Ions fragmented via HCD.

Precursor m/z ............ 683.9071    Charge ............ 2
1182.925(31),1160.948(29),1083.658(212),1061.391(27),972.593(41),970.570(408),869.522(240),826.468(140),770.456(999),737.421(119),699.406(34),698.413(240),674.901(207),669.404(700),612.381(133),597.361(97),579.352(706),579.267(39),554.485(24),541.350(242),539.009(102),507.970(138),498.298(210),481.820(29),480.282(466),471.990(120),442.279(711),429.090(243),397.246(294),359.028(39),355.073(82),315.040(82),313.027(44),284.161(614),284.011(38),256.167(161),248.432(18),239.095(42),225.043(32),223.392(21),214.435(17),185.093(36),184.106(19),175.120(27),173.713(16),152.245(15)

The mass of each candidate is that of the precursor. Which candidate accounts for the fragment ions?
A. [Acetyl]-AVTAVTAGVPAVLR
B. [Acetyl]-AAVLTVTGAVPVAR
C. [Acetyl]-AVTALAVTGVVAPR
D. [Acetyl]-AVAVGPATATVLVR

Candidate B, [Acetyl]-AAVLTVTGAVPVAR.

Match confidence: 0.99
Explained peaks:
175.120: y1
185.093: b2
256.167: a3
284.161: b3
397.246: b4
442.279: y4
480.282: b5-H2O
498.298: b5
541.350: y5
579.352: b6-H2O
597.361: b6
612.381: y6
669.404: y7
674.901: p-H2O(2+)
698.413: b7
737.421: b8-H2O
770.456: y8
826.468: b9
869.522: y9
970.570: y10
1083.658: y11